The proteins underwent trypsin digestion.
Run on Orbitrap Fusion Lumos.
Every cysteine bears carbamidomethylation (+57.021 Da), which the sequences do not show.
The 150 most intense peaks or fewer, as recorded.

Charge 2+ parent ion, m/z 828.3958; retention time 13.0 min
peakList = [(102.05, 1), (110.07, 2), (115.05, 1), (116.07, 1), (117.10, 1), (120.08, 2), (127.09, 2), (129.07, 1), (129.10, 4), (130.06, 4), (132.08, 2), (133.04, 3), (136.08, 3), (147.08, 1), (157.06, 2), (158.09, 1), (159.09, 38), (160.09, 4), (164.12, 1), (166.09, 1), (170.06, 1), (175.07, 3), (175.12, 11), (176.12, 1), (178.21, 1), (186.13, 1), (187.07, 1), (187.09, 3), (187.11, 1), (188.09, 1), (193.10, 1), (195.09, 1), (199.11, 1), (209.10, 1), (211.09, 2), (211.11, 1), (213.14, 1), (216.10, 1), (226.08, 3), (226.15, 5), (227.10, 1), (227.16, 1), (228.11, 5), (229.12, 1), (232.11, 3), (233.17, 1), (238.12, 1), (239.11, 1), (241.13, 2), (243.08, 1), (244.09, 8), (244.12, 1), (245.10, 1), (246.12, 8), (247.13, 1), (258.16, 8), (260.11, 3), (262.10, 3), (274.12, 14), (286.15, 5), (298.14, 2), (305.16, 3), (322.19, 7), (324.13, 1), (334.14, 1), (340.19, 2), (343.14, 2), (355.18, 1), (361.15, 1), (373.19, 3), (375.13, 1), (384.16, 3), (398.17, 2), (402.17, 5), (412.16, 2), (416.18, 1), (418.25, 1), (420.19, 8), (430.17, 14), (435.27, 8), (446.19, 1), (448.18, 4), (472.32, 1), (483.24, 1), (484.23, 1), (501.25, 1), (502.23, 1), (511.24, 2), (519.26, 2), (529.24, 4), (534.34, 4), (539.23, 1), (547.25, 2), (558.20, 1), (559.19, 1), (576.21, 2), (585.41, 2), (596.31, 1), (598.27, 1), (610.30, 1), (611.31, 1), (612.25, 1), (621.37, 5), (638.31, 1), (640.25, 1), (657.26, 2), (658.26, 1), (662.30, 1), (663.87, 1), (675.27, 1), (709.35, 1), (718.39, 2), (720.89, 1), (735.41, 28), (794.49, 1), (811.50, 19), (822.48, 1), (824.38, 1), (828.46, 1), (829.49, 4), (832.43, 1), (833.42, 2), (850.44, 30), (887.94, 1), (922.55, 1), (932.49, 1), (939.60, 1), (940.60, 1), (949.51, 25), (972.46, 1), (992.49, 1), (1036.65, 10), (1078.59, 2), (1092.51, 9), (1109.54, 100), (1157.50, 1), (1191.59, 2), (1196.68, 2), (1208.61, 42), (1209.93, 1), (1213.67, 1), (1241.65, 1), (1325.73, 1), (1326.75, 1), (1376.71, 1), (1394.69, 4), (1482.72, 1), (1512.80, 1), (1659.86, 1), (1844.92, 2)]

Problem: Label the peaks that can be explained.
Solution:
120.08 → F immonium
133.04 → C(cam) immonium
147.08 → a2
157.06 → b2-H2O
158.09 → y1-NH3
159.09 → W immonium
160.09 → W immonium isotope
175.07 → b2
175.12 → y1
176.12 → y1 isotope
187.11 → SV internal
232.11 → VC-CO internal
244.09 → b3-H2O
245.10 → b3-H2O isotope
246.12 → SW-CO internal
247.13 → SW-CO internal isotope
258.16 → WV-CO internal
260.11 → VC internal
262.10 → b3
274.12 → SW internal
286.15 → WV internal
305.16 → y2-NH3
322.19 → y2
343.14 → SSW-H2O internal
355.18 → SWV-H2O internal
361.15 → SSW internal
373.19 → SWV internal
375.13 → CVD internal
416.18 → VDNS internal
418.25 → y3-NH3
420.19 → a4
430.17 → b4-H2O
435.27 → y3
446.19 → WVC internal
448.18 → b4
519.26 → a5
529.24 → b5-H2O
534.34 → y4
547.25 → b5
621.37 → y5
718.39 → y6-NH3
735.41 → y6
832.43 → y7-H2O
833.42 → y7-NH3
850.44 → y7
949.51 → y8
1092.51 → y9-NH3
1109.54 → y9
1208.61 → y10
1394.69 → y11

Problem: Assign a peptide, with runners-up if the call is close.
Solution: SSSWVCVDNSVIFR
Certainty: very strong, 99%

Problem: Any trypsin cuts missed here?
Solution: There are none.

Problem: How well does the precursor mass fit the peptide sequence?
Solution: The expected m/z is 828.3959, making the error -0.2 ppm.